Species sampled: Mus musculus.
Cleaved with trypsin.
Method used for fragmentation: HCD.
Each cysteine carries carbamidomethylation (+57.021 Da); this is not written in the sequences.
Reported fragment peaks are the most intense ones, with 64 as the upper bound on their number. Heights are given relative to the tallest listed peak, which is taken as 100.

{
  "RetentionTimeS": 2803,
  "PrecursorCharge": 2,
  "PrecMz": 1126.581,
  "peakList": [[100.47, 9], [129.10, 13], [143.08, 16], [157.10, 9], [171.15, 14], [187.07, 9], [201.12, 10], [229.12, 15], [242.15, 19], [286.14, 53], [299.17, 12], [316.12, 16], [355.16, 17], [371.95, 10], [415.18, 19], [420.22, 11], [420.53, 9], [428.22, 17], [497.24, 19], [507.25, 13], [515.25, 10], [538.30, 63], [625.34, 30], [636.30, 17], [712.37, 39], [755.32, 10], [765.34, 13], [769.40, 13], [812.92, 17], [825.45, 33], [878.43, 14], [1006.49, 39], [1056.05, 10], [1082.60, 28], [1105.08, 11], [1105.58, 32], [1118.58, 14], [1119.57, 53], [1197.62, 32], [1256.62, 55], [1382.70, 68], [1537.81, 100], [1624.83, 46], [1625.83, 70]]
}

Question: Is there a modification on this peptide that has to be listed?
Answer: Yes, it is modified: carbamylation on the N-terminus.

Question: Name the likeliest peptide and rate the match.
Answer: (carb)-VVGESLSPALHLQLEESTGSR (strong, 85%)

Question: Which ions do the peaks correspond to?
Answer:
m/z 129.10: internal VG-28
m/z 143.08: b1
m/z 157.10: internal VG
m/z 187.07: internal GE
m/z 201.12: internal SL
m/z 242.15: b2
m/z 286.14: internal VGE
m/z 299.17: b3
m/z 420.22: y4
m/z 428.22: b4
m/z 497.24: b5-18
m/z 507.25: y5
m/z 515.25: b5
m/z 636.30: y6
m/z 712.37: y13-17(2+)
m/z 765.34: y7
m/z 769.40: y14(2+)
m/z 812.92: y15(2+)
m/z 878.43: y8
m/z 1006.49: y9
m/z 1119.57: y10
m/z 1256.62: y11
m/z 1537.81: y14
m/z 1624.83: y15
m/z 1625.83: y15 isotope

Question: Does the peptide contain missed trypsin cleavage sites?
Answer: Zero missed sites.